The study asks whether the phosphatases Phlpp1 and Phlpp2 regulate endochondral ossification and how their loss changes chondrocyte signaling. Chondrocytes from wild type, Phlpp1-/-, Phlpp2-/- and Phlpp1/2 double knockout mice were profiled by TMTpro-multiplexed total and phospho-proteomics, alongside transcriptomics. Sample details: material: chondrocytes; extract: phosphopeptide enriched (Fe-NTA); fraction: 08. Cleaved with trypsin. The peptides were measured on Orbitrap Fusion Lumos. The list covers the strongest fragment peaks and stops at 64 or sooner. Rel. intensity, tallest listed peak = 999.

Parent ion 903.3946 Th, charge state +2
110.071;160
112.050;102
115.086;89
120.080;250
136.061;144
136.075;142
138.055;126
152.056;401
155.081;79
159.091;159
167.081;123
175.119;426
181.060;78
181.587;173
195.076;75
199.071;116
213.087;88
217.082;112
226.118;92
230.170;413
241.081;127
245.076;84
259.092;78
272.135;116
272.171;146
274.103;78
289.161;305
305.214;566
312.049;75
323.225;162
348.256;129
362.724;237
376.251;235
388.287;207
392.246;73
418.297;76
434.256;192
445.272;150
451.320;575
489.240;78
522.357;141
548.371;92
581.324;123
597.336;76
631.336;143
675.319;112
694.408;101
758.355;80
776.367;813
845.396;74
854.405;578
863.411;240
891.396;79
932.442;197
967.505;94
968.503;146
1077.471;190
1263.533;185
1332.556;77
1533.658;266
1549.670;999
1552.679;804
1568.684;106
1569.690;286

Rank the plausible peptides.
1. (+304.21)-AS(+79.97)GEWDTWAENR [almost certain]

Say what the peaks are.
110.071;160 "?"
112.050;102 "?"
115.086;89 "?"
120.080;250 "?"
136.061;144 "?"
136.075;142 "?"
138.055;126 "?"
152.056;401 "?"
155.081;79 "?"
159.091;159 "imm(W)"
167.081;123 "?"
175.119;426 "y1"
181.060;78 "?"
181.587;173 "?"
195.076;75 "?"
199.071;116 "?"
213.087;88 "?"
217.082;112 "?"
226.118;92 "?"
230.170;413 "?"
241.081;127 "?"
245.076;84 "?"
259.092;78 "?"
272.135;116 "y2-NH3"
272.171;146 "?"
274.103;78 "?"
289.161;305 "y2"
305.214;566 "tag ion"
312.049;75 "?"
323.225;162 "?"
348.256;129 "a1"
362.724;237 "?"
376.251;235 "b1"
388.287;207 "?"
392.246;73 "?"
418.297;76 "?"
434.256;192 "?"
445.272;150 "b2-H3PO4"
451.320;575 "?"
489.240;78 "y4"
522.357;141 "?"
548.371;92 "?"
581.324;123 "?"
597.336;76 "?"
631.336;143 "b4-H3PO4"
675.319;112 "y5"
694.408;101 "?"
758.355;80 "y6-H2O"
776.367;813 "y6"
845.396;74 "?"
854.405;578 "p-H3PO4++"
863.411;240 "?"
891.396;79 "y7"
932.442;197 "b6-H3PO4"
967.505;94 "?"
968.503;146 "?"
1077.471;190 "y8"
1263.533;185 "y10"
1332.556;77 "y11-H3PO4"
1533.658;266 "?"
1549.670;999 "?"
1552.679;804 "?"
1568.684;106 "?"
1569.690;286 "?"

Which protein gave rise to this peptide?
SH3 domain-containing protein 19 (Sh3d19, Q91X43), residues 64 to 75.